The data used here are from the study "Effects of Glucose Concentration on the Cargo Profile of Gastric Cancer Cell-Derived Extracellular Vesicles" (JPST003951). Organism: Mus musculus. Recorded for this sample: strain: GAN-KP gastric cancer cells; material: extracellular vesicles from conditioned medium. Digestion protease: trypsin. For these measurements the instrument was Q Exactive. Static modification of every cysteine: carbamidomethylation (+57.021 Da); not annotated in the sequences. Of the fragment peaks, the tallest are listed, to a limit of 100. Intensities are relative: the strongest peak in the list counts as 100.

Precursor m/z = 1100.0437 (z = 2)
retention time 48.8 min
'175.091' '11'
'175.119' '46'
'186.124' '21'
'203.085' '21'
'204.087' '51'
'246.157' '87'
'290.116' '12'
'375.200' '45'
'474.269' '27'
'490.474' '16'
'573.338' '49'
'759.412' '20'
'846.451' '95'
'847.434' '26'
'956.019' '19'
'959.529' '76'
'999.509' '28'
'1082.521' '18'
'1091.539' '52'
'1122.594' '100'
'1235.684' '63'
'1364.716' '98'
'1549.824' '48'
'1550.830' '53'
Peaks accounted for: 175.091 is a2 | 175.119 is y1 | 186.124 is internal GK | 203.085 is b2 | 246.157 is y2 | 290.116 is b3 | 375.200 is y3 | 474.269 is y4 | 573.338 is y5 | 759.412 is y6 | 846.451 is y7 | 959.529 is y8 | 1091.539 is prec-17^2 | 1122.594 is y9 | 1235.684 is y10 | 1364.716 is y11 | 1549.824 is y13 | 1550.830 is y13 M+1
Possible sequences: {"MASSSGEGKELYLSWVVEAR": 0.99}
Matched intensity: 85% | Protein match: NADPH--cytochrome P450 reductase (Por, P37040) | Protein's organism: Mus musculus | Neutral mass: 2198.073 Da